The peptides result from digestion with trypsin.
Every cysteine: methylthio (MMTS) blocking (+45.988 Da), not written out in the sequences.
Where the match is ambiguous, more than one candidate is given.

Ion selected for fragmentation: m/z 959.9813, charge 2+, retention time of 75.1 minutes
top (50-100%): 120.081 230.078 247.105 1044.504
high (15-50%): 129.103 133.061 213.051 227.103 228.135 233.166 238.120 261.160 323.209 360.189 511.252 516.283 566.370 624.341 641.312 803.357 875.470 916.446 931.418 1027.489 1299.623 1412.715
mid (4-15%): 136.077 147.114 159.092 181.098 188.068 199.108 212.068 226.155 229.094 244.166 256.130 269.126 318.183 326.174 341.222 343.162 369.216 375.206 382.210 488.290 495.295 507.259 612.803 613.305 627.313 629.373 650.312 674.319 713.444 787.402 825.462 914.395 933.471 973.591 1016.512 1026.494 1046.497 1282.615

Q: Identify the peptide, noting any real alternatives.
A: {"LPNGLEYEQPTGLFINN": "very strong, 99%"}

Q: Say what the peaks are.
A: 133.06: y1, 247.11: y2, 360.19: y3, 507.26: y4, 875.47: y8, 382.21: b4, 495.30: b5, 624.34: b6, 787.40: b7, 916.45: b8, 1044.50: b9, 1299.62: b12, 1412.72: b13, 229.09: y2-H2O, 230.08: y2-NH3, 343.16: y3-NH3, 1026.49: b9-H2O, 1016.51: a9, 181.10: PT-H2O internal, 199.11: PT internal, 228.14: IN internal, 233.17: LF-CO internal, 238.12: PTG-H2O internal, 256.13: PTG internal, 261.16: LF internal, 269.13: PNG internal, 318.18: GLF internal, 369.22: PTGL internal, 375.21: FIN internal, 488.29: LFIN internal, 511.25: PNGLE internal, 516.28: PTGLF internal, 629.37: PTGLFI internal, 674.32: PNGLEY internal, 120.08: Imm-F, 136.08: Imm-Y

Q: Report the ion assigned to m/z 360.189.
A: That's y3 at m/z 360.189, in other words the last 3 residues (INN), charge 1+.